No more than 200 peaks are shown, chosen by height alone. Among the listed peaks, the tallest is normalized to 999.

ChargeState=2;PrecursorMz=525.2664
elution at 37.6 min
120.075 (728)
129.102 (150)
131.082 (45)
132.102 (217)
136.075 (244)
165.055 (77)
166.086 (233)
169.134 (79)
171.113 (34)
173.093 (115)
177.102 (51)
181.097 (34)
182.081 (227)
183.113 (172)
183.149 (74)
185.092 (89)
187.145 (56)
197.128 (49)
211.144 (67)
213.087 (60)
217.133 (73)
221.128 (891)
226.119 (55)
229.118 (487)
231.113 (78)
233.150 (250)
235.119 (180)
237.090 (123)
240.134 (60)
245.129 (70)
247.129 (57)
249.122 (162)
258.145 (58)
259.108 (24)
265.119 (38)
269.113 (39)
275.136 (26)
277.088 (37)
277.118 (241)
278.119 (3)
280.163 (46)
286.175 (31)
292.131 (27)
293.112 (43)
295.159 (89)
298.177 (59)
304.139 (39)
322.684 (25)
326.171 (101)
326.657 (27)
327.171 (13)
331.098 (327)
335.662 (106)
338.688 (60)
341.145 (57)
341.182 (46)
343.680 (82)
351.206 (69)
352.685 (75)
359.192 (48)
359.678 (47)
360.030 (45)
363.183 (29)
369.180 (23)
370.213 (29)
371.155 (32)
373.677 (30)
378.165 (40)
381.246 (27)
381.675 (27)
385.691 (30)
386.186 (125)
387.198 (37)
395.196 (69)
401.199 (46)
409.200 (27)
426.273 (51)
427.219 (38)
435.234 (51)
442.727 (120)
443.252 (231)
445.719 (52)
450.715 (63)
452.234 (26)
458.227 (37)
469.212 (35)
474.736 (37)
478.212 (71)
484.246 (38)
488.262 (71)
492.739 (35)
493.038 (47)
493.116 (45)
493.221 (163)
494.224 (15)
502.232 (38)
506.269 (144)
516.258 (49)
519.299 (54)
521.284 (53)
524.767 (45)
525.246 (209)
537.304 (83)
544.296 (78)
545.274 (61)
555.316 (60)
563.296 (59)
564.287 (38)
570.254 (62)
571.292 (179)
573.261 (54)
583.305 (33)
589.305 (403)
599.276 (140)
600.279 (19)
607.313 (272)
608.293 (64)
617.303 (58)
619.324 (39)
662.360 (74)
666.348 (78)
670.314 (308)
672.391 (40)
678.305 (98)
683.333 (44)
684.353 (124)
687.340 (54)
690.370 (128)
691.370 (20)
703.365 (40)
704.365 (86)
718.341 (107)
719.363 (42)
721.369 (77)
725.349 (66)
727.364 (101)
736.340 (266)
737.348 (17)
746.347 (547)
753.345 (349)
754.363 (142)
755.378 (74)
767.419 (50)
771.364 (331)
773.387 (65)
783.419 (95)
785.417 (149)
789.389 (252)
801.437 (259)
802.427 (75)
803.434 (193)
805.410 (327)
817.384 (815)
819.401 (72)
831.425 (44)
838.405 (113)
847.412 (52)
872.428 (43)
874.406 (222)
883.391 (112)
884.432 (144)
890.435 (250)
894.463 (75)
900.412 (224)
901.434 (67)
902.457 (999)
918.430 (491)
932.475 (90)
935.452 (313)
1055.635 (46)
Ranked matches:
1. FPDRTEATI (confidence 0.99)
Modifications: none; Mass error: -0.6 ppm; Share of listed intensity explained: 28%; Backbone bonds with an ion: 7 of 8; Order not shown by the fragments: D3-R4
Matched peaks: 132.102 y1 | 217.133 a2 | 233.150 y2 | 245.129 b2 | 286.175 y3-H2O | 373.677 b6(2+) | 387.198 internal-RTE | 409.200 b7(2+) | 442.727 y8-H2O(2+) | 450.715 b8-H2O(2+) | 488.262 a4 | 516.258 b4 | 589.305 a5 | 599.276 internal-PDRTE | 600.279 internal-PDRTE M+1 | 617.303 b5 | 670.314 internal-PDRTEA | 746.347 b6 | 789.389 a7 | 805.410 y7 | 817.384 b7 | 890.435 a8 | 902.457 y8 | 918.430 b8
Probable second peptide in the scan: TFEKTPVEV/2 at m/z 525.28, with 247.129 y2 | 249.122 b2 | 378.165 b3 | 443.252 y4 | 544.296 y5 | 672.391 y6 | 704.365 b6 | 801.437 y7 | 803.434 b7 | 932.475 b8

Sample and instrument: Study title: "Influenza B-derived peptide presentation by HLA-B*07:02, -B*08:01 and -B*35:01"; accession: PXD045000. The sample comes from Homo sapiens. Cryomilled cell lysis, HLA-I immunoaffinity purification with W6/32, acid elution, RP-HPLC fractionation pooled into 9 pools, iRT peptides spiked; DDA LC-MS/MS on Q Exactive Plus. Conditions of this sample: strain: C1R.B*35:01; material: B-lymphoblastoid cells; genotype: transfected with HLA-B*35:01; treatment: uninfected; extract: HLA class I peptides immunopurified with W6/32 antibody; fraction: pool 4. Protease digestion: not performed.